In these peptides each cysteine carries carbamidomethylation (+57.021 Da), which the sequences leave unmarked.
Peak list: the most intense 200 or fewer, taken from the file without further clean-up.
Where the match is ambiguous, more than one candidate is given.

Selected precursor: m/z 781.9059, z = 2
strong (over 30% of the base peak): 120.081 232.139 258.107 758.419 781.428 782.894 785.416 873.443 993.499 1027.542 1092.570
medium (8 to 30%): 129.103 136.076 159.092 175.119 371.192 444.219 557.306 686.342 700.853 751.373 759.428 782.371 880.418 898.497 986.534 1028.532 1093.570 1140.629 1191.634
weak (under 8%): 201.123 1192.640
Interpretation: STSFLEIVELPDGR - very strong, 99%
Formula: C69H111N17O24 | Precursor error: -1.0 ppm | Share of listed intensity explained: 43% | Bond coverage: 9 of 13 | Source protein: Uncharacterized protein (PP_2141, Q88KZ7) | Organism: Pseudomonas putida | Measured neutral mass: 1561.797 Da | Residues the ladder does not order: S1-F4, P11-D12
Peaks accounted for: [(258.11, "b3-H2O"), (785.42, "y7"), (1027.54, "y9"), (120.08, "F immonium"), (232.14, "y2"), (444.22, "y4"), (898.50, "y8"), (175.12, "y1"), (686.34, "y6"), (557.31, "y5"), (1140.63, "y10")]

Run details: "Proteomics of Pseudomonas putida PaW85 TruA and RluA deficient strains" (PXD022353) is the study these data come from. The sample was taken from Pseudomonas putida KT2440. Experimental condition: strain: PaW85 (KT2440 isogenic); material: whole cells; genotype: rluA deletion; medium: M9 glucose + casamino acids; time: mid-log phase. Proteins were subjected to digestion with trypsin. Mass spectrometer used: LTQ Orbitrap XL.